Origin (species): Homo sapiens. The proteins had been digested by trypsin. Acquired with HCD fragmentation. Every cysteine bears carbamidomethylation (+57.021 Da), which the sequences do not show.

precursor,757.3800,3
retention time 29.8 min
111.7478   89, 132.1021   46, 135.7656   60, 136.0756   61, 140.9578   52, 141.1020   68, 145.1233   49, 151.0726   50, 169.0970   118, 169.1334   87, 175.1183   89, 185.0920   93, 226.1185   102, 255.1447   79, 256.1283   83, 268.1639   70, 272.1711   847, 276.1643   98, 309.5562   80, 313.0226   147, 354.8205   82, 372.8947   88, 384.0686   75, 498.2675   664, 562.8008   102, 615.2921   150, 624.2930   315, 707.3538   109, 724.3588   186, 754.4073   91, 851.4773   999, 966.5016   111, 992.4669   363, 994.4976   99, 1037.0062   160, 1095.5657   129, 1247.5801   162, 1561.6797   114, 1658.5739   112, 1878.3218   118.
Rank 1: VPSGGYSSINNVQDPQKPEPR via the M+1 peak [0.90]
PTMs: none
Chemical formula: C97H153N29O34
Calculated mass: 2268.1135 Da
Share of listed intensity explained: 51%
Backbone bonds with an ion: 7 of 20
Protein: Endoplasmic reticulum mannosyl-oligosaccharide 1,2-alpha-mannosidase (MAN1B1, Q9UKM7)
Protein's organism: Homo sapiens
Fragment ions: 175.1183: y1, 272.1711: y2, 498.2675: y4, 754.4073: y6, 851.4773: y7, 966.5016: y8, 1037.0062: y19^2, 255.1447: y2-17, 169.1334: a2, 185.0920: internal PS, 226.1185: internal PQ, 136.0756: Imm-Y